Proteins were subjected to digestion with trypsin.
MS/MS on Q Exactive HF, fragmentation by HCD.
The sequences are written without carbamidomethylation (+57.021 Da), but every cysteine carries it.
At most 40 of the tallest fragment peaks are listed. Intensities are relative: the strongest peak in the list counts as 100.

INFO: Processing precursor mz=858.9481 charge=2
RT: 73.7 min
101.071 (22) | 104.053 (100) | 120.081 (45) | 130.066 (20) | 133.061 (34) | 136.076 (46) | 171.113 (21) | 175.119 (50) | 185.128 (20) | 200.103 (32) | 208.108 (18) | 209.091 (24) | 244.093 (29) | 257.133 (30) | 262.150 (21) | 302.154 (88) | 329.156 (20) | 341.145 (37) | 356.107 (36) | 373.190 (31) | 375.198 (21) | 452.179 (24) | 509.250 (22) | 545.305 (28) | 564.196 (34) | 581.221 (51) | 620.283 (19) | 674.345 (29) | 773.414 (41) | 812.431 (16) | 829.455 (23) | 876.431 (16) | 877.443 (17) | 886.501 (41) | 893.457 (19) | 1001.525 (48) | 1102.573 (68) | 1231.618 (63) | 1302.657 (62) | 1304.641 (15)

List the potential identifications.
#1 IGMLAETDIVEAVAER [almost certain]

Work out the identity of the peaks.
104.05	imm(M)
171.11	b2
175.12	y1
185.13	int LA
302.15	b3
373.19	int GMLA
375.20	y3
545.31	y5
674.35	y6
773.41	y7
886.50	y8
1001.53	y9
1102.57	y10
1231.62	y11
1302.66	y12

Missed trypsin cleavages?
The peptide contains none.